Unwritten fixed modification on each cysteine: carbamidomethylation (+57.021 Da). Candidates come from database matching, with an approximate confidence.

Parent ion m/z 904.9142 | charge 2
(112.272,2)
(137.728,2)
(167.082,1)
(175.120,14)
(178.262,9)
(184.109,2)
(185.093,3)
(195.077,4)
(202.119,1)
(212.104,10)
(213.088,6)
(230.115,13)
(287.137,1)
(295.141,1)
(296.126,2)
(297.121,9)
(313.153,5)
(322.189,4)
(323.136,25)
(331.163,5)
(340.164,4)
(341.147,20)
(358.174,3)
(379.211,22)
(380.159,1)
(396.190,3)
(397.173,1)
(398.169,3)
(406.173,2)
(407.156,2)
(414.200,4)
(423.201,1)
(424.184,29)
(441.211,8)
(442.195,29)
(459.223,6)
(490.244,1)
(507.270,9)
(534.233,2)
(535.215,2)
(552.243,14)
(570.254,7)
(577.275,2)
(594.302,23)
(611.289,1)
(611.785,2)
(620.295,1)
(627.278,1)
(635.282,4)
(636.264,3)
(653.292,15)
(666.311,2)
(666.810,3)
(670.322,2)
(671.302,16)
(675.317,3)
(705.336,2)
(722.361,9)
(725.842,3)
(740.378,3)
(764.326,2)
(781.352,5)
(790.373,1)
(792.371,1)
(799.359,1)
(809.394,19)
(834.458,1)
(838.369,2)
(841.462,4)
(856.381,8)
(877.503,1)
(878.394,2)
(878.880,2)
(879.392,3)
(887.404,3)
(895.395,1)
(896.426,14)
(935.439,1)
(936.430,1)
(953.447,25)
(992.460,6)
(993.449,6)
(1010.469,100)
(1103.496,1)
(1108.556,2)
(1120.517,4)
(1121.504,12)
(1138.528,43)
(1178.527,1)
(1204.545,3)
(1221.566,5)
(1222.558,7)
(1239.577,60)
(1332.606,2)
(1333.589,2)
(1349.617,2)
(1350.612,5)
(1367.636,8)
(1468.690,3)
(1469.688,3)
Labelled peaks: 175.120 = y1; 322.189 = y2; 379.211 = y3; 507.270 = y4; 594.302 = y5; 722.361 = y6; 809.394 = y7; 896.426 = y8; 953.447 = y9; 1010.469 = y10; 1138.528 = y11; 1239.577 = y12; 620.295 = y12^2+; 1367.636 = y13; 1468.690 = y14; 213.088 = b2; 341.147 = b3; 442.195 = b4; 570.254 = b5; 671.302 = b6; 799.359 = b7; 856.381 = b8; 490.244 = y4-NH3; 577.275 = y5-NH3; 705.336 = y6-NH3; 792.371 = y7-NH3; 879.392 = y8-NH3; 935.439 = y9-H2O; 992.460 = y10-H2O; 993.449 = y10-NH3; 1120.517 = y11-H2O; 1121.504 = y11-NH3; 1221.566 = y12-H2O; 1222.558 = y12-NH3; 611.289 = y12-H2O^2+; 1349.617 = y13-H2O; 1350.612 = y13-NH3; 675.317 = y13-H2O^2+; 725.842 = y14-H2O^2+; 195.077 = b2-H2O; 323.136 = b3-H2O; 424.184 = b4-H2O; 552.243 = b5-H2O; 653.292 = b6-H2O; 781.352 = b7-H2O; 838.369 = b8-H2O; 895.395 = b9-H2O; 185.093 = a2; 313.153 = a3; 414.200 = a4; 202.119 = internal TQ-CO; 212.104 = internal TQ-H2O; 230.115 = internal TQ; 287.137 = internal TQG; 331.163 = internal TQT; 340.164 = internal QTQ-H2O; 358.174 = internal QTQ; 459.223 = internal TQTQ; 611.785 = y12-H2O^2+ isotope; 1469.688 = y14 isotope
Likeliest peptide: (-17.03)-QTQTQTQGGSSQSQGFR
Est. probability: 99%
Mods: cyclisation to pyroglutamate on the N-terminus | Molecular formula: C72H113N25O30 | Share of listed intensity explained: 87% | Bonds covered: 15 of 16 | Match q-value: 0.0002 | Protein: Hypothetical conserved protein (RHE_CH02153, Q2K8A0) | Position in protein: 244-260

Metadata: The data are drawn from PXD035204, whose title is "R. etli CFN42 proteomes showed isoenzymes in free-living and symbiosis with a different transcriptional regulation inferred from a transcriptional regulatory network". Sample origin: Rhizobium etli CFN 42. Conditions of this sample: strain: CFN42; material: bacteroids from root nodules; setting: symbiosis with Phaseolus vulgaris; time: 18 days post-inoculation. The protease used was trypsin. MS/MS on LTQ, fragmentation by HCD.